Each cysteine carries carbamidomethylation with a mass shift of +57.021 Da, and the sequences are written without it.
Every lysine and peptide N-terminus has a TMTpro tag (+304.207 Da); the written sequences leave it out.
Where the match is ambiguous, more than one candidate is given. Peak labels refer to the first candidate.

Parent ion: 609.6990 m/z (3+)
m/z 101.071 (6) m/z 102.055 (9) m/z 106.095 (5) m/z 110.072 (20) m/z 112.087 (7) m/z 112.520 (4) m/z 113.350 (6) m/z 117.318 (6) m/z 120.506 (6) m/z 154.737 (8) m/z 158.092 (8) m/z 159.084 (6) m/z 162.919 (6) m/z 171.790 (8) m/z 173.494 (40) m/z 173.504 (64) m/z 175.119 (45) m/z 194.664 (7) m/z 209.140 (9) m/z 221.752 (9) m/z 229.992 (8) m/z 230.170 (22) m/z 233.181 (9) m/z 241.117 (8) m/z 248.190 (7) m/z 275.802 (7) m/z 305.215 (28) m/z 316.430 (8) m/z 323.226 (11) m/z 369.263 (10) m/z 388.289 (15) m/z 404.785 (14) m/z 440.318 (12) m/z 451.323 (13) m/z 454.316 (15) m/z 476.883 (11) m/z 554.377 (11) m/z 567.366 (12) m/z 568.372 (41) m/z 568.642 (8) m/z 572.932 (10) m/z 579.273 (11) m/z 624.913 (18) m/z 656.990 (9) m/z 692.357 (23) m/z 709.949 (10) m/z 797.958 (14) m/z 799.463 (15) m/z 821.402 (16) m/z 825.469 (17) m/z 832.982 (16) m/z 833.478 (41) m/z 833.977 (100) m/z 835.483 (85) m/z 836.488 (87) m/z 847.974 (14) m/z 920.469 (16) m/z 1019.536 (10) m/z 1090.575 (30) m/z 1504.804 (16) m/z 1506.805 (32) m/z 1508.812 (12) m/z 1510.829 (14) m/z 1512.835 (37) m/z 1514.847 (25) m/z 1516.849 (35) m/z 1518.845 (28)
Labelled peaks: y1 +R (175.12); y5 (579.27); y6 +I (692.36); y7 +E (821.40); y8 +V (920.47); y9 +V (1019.54); y10 +A (1090.58); b1++ +K (369.26); b2++ +A (404.79); b3++ +V (454.32); b5++ +VE (568.37); b6++ +I (624.91); y1-NH3 (158.09); b8-H2O++ (709.95); immonium E (102.06); immonium R-NH3 (112.09); tag ion (305.22)
Ranked matches:
1) KAVVEISTSER (0.99)
Modified residues: only the fixed ones
Formula: C67[13C]14H141N17[15N]4O25
Precursor mass error: -0.4 ppm
Share of listed intensity explained: 24%
Cleavages seen: 7 of 10
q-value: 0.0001
Taxon: Mus musculus

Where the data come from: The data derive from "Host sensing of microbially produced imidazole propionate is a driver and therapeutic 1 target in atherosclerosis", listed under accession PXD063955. Sample origin: Mus musculus. The protease used was trypsin. Instrument used: Orbitrap Fusion. Fragmentation used: HCD.